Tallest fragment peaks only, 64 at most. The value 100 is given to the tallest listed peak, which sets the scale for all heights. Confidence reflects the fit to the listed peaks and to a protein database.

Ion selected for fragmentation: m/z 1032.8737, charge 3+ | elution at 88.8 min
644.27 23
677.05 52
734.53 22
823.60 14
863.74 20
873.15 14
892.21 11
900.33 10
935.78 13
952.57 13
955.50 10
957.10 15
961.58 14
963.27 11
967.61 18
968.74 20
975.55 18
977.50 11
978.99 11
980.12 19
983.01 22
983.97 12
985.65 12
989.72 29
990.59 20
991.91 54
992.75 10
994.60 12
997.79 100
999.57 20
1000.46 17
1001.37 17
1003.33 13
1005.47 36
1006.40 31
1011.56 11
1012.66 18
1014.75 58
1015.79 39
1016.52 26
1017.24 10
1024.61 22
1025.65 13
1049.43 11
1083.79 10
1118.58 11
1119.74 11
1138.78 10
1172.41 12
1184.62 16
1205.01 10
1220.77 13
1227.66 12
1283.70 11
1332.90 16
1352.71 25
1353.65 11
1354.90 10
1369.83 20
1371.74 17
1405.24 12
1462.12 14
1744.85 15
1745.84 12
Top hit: LDVVDLVIHNPGVEEDPAC(cam)GPLIDAVAIR
Estimated confidence: 0.90
Monoisotopic mass: 3095.5961 Da; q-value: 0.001
Peak assignments: 644.27 [y6]; 967.61 [y9]; 1024.61 [y10]; 1184.62 [y11]; 1352.71 [y13]; 677.05 [y13 2+]; 734.53 [y14 2+]; 1172.41 [y22 2+]; 1118.58 [b10]; 1371.74 [b13]; 1744.85 [b16]; 873.15 [b16 2+]; 1369.83 [b26 2+]; 1405.24 [b27 2+]; 957.10 [b18 2+ or y27 3+]; 1025.65 [y10 13C]; 1353.65 [y13 13C]; 1745.84 [b16 13C]

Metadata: Digestion of the proteins employed trypsin. The data were collected using CID fragmentation. Fragment tolerance: 0.5 m/z.